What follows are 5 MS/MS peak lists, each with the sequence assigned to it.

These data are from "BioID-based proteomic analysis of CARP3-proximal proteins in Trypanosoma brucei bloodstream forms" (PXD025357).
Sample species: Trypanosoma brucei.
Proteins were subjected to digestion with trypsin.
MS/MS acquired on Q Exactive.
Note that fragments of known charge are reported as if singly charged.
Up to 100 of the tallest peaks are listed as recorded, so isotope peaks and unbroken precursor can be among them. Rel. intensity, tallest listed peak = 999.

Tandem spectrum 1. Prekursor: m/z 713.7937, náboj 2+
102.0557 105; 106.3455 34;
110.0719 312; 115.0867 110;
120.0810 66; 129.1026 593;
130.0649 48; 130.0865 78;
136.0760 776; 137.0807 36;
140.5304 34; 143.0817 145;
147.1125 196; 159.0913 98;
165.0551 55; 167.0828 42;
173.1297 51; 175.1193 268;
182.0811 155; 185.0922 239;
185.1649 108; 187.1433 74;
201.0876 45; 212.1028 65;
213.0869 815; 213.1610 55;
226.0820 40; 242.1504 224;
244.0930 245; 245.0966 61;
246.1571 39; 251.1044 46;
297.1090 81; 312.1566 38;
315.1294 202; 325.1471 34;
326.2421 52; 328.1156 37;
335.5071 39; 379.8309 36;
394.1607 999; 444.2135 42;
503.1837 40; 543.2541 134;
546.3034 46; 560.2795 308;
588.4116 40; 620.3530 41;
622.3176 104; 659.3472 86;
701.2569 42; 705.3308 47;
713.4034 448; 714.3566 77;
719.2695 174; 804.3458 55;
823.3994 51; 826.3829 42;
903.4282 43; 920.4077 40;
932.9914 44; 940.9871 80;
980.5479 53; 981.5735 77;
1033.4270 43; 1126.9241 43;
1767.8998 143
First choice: LSENC[+57.0215]DLSNPDY
Est. probability: 0.90
Chemical formula: C58H87N15O25S
Backbone bonds with an ion: 5 of 11
Neutral mass: 1425.573 Da
Labelled peaks: 102.06 -> immonium E, 136.08 -> immonium Y, 137.08 -> immonium Y M+1, 173.13 -> a2, 182.08 -> y1, 297.11 -> y2, 312.16 -> b3-18, 394.16 -> y3, 444.21 -> b4, 701.26 -> b6-18, 719.27 -> b6, 1033.43 -> b9

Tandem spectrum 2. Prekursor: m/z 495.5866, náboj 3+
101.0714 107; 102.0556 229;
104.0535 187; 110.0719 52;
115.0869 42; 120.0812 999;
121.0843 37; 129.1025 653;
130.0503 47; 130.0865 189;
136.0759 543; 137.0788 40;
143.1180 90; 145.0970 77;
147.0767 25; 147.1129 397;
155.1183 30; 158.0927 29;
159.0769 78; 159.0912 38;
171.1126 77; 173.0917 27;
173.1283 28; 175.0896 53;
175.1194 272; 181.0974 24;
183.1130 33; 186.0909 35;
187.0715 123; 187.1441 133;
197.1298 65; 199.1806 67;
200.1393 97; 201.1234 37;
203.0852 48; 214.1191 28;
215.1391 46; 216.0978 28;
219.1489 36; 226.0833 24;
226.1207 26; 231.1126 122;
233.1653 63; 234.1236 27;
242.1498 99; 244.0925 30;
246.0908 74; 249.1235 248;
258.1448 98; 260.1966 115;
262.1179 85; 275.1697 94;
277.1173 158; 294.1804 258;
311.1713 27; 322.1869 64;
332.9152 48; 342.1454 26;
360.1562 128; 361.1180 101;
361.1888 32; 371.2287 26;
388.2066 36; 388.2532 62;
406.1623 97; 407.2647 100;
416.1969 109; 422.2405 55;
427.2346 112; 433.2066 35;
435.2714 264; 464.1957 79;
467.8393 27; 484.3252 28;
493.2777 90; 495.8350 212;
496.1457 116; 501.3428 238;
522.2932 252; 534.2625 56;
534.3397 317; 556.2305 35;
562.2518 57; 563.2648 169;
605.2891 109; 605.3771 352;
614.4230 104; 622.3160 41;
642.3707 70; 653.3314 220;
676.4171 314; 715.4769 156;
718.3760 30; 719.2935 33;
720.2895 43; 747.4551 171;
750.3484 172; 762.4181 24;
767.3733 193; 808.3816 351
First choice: AKFEELNMDLFK
Est. probability: 0.99
Chemical formula: C68H105N15O20S
Backbone bonds with an ion: 8 of 11
Neutral mass: 1483.738 Da
Labelled peaks: 102.06 -> immonium E, 104.05 -> immonium M, 120.08 -> immonium F, 121.08 -> immonium F M+1, 129.10 -> y1-18, 130.09 -> y1-17, 147.11 -> y1, 183.11 -> b2-17, 200.14 -> b2, 294.18 -> y2, 360.16 -> MDL internal, 361.12 -> NMD internal, 406.16 -> FEE internal, 407.26 -> y3, 522.29 -> y4, 605.29 -> b5, 653.33 -> y5, 718.38 -> b6, 750.35 -> y6-17, 767.37 -> y6

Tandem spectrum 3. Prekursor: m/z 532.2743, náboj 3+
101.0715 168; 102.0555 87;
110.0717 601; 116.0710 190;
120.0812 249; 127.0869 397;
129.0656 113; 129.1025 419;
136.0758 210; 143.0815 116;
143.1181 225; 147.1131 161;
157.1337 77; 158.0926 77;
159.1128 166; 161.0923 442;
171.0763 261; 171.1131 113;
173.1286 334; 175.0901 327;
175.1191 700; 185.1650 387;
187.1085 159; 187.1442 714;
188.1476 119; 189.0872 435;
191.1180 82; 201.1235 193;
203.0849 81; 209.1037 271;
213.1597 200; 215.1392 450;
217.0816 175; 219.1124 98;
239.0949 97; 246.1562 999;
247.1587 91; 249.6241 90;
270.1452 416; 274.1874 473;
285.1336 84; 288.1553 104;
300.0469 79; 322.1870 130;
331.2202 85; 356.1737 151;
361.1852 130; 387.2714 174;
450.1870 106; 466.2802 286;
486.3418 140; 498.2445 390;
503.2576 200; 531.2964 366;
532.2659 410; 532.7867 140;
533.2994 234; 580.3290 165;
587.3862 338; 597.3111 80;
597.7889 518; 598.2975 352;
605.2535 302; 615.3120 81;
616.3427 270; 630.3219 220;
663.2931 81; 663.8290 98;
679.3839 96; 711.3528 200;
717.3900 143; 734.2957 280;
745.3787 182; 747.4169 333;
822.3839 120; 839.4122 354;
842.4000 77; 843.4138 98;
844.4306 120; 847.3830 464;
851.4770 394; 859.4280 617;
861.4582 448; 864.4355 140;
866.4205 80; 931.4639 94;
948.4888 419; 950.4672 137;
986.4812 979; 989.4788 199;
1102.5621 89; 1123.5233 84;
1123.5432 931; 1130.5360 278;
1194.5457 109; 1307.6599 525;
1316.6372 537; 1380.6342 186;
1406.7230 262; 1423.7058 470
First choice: TSVIAHFQNVHDAR
Est. probability: 0.99
Chemical formula: C69H107N23O21
Backbone bonds with an ion: 12 of 13
Neutral mass: 1593.801 Da
Labelled peaks: 101.07 -> immonium Q, 110.07 -> immonium H, 120.08 -> immonium F, 158.09 -> y1-17, 161.09 -> a2, 171.08 -> b2-18, 175.12 -> y1, 189.09 -> b2, 246.16 -> y2, 247.16 -> y2 M+1, 249.62 -> y4^2, 270.15 -> b3-18, 288.16 -> b3, 322.19 -> IAH internal, 356.17 -> AHF internal, 361.19 -> y3, 498.24 -> y4, 597.31 -> y5, 597.79 -> y10^2, 711.35 -> y6, 822.38 -> y7-17, 839.41 -> y7, 986.48 -> y8, 1123.54 -> y9, 1307.66 -> y11, 1406.72 -> y12

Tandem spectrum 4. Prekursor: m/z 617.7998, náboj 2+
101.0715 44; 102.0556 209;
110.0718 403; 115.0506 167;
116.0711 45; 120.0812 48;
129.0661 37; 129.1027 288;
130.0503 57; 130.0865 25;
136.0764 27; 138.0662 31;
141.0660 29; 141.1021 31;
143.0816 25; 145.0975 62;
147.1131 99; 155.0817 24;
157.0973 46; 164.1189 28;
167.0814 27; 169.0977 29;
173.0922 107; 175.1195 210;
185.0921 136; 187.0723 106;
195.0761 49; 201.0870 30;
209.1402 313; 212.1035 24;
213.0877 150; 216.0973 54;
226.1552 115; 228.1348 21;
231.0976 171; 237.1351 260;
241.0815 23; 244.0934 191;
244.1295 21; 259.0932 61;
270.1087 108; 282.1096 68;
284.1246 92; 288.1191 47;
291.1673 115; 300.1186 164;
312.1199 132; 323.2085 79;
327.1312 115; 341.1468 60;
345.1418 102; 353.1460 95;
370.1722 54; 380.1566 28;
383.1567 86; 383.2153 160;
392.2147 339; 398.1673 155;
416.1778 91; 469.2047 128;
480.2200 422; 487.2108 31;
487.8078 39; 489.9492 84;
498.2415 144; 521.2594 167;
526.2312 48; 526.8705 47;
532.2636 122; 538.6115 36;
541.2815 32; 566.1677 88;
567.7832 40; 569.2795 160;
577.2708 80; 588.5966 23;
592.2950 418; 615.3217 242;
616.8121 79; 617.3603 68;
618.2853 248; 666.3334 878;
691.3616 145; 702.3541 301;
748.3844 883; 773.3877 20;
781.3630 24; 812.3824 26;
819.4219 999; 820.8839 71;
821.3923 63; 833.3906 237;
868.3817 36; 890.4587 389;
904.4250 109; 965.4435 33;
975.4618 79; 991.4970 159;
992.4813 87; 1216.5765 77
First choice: GGETAAGVAETGSK
Est. probability: 0.99
Chemical formula: C49H83N15O22
Backbone bonds with an ion: 11 of 13
Neutral mass: 1233.585 Da
Labelled peaks: 102.06 -> immonium E, 115.05 -> b2, 129.10 -> y1-18, 130.09 -> y1-17, 147.11 -> y1, 216.10 -> a3, 228.13 -> AGV internal, 244.09 -> b3, 244.13 -> TAA internal, 270.11 -> GET-18 internal, 288.12 -> GET internal, 291.17 -> y3, 327.13 -> b4-18, 345.14 -> b4, 392.21 -> y4, 398.17 -> b5-18, 416.18 -> b5, 469.20 -> b6-18, 487.21 -> b6, 521.26 -> y5, 526.23 -> b7-18, 592.30 -> y6, 691.36 -> y7, 748.38 -> y8, 819.42 -> y9, 890.46 -> y10

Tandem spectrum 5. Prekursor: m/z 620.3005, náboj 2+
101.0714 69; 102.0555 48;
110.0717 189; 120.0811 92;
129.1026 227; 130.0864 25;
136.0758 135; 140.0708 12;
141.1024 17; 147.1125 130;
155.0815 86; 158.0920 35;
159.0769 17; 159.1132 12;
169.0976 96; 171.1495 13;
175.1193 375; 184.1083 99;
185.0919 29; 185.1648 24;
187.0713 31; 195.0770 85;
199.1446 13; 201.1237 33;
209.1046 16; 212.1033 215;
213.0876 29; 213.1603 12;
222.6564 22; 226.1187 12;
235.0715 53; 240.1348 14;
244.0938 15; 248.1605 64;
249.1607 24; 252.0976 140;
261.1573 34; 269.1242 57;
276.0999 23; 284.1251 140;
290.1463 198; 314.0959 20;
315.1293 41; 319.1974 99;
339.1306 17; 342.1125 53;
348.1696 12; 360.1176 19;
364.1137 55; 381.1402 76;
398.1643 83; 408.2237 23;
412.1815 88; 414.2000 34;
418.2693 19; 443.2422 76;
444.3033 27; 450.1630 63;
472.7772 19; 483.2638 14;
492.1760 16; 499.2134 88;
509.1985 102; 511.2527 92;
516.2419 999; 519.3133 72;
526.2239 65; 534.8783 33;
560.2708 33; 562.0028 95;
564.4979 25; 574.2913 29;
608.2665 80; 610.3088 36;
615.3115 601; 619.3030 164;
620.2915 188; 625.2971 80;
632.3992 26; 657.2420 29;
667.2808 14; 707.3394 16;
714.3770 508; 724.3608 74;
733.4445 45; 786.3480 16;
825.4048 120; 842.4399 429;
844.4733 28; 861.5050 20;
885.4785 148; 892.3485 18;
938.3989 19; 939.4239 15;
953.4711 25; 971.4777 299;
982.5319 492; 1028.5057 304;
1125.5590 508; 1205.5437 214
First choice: NPGEQVVPEDR
Est. probability: 0.99
Chemical formula: C51H82N16O20
Backbone bonds with an ion: 9 of 10
Neutral mass: 1238.586 Da
Labelled peaks: 101.07 -> immonium Q, 102.06 -> immonium E, 155.08 -> PG internal, 158.09 -> y1-17, 159.08 -> GE-28 internal, 171.15 -> VV-28 internal, 175.12 -> y1, 184.11 -> a2, 187.07 -> GE internal, 195.08 -> b2-17, 199.14 -> VV internal, 212.10 -> b2, 252.10 -> b3-17, 269.12 -> b3, 284.13 -> PGE internal, 290.15 -> y2, 315.13 -> GEQ internal, 381.14 -> b4-17, 398.16 -> b4, 412.18 -> PGEQ internal, 414.20 -> GEQV internal, 499.21 -> y4-17, 509.20 -> b5-17, 511.25 -> PGEQV internal, 516.24 -> y4, 526.22 -> b5, 608.27 -> b6-17, 615.31 -> y5, 625.30 -> b6, 707.34 -> b7-17, 714.38 -> y6, 724.36 -> b7, 825.40 -> y7-17, 842.44 -> y7, 953.47 -> y8-18, 971.48 -> y8, 1028.51 -> y9, 1125.56 -> y10